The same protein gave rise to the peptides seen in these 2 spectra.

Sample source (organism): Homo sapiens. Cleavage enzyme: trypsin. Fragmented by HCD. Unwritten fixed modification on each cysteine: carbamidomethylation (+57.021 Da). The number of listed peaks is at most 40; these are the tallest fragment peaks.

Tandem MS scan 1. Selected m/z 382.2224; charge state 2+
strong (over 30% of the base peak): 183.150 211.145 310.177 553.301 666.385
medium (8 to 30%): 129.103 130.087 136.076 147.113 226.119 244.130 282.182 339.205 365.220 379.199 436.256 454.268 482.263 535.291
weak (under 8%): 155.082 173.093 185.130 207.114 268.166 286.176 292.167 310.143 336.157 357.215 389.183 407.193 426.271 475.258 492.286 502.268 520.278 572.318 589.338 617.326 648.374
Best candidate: PLATAYK (very high)
Matched peaks: y1 (147.11); y2 (310.18); y4 (482.26); y5 (553.30); y6 (666.39); b2 (211.15); b3 (282.18); b5 (454.27); b6 (617.33); y1-H2O (129.10); y1-NH3 (130.09); y2-H2O (292.17); y5-H2O (535.29); y6-H2O (648.37); b4-H2O (365.22); b5-H2O (436.26); a2 (183.15); a5 (426.27); a6 (589.34); AT-H2O internal (155.08); AT internal (173.09); LA internal (185.13); ATA-H2O internal (226.12); ATA internal (244.13); LAT-H2O internal (268.17); LAT internal (286.18); TAY internal (336.16); LATA internal (357.22); ATAY internal (407.19); imm(Y) (136.08)

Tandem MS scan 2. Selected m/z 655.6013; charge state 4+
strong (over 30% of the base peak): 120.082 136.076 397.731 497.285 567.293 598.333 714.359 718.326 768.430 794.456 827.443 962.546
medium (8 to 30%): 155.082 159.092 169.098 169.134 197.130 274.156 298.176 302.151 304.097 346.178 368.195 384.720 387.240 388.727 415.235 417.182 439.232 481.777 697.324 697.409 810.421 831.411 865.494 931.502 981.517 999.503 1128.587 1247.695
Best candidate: PGVNAQFLPGFLMGDLPAPVTPQPR (very high)
Matched peaks: y4 (497.29); y5 (598.33); y6 (697.41); y7 (794.46); y7 2+ (397.73); y8 (865.49); y9 (962.55); y9 2+ (481.78); b2 (155.08); b4 (368.20); b5 (439.23); b6 (567.29); b7 (714.36); b8 (827.44); b10 (981.52); b11 (1128.59); y7-H2O 2+ (388.73); b8-NH3 (810.42); PA internal (169.10); PV-CO internal (169.13); PV internal (197.13); PVT internal (298.18); PGF internal (302.15); MGD internal (304.10); FLPG internal (415.24); LMGD internal (417.18); imm(F) (120.08)

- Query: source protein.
  Nucleoporin NUP35 (NUP35, Q8NFH5).

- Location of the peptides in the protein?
  PGVNAQFLPGFLMGDLPAPVTPQPR (28-52), PLATAYK (288-294).

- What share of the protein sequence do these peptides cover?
  32 of 326 amino acid residues (10%).